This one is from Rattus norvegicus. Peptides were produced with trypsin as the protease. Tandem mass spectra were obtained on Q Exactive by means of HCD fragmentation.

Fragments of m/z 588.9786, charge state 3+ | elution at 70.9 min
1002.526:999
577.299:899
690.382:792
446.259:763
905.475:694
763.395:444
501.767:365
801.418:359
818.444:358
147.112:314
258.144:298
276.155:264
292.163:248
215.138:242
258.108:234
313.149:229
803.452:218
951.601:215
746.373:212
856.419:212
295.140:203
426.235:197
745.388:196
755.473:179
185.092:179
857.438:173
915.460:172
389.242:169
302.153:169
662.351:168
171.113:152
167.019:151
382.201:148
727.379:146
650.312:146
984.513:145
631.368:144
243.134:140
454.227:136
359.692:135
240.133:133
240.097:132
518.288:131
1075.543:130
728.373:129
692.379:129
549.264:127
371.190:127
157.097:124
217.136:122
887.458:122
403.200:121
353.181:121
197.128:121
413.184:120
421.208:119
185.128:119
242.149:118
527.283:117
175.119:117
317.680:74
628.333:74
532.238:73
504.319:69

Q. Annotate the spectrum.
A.
mz,ion
147.112,y1
157.097,internal PS-CO
171.113,internal GL
185.092,internal PS
197.128,internal LT-H2O
215.138,internal LT
240.097,internal EQ-H2O
242.149,internal QL
243.134,internal LE
258.108,internal EQ
258.144,y2-H2O
276.155,y2
292.163,b2
295.140,internal PSQ-H2O
302.153,internal LMG
313.149,internal PSQ
353.181,internal EQL-H2O
371.190,internal EQL
382.201,b6 2+
389.242,y3
403.200,b3-H2O
421.208,b3
426.235,internal PSQL
446.259,y4
501.767,y9 2+
532.238,b4-NH3
549.264,b4
577.299,y5
662.351,b5
690.382,y6
728.373,y13-H2O 2+
745.388,b13 2+
746.373,b6-NH3
763.395,b6
818.444,y7
887.458,y8-H2O
905.475,y8
984.513,y9-H2O
1002.526,y9
1075.543,b9

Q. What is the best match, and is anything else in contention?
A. YKEQLTPSQLMGLEK
ID confidence: secure, 99%
Alternatives: none

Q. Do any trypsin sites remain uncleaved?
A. 1 found, after K2.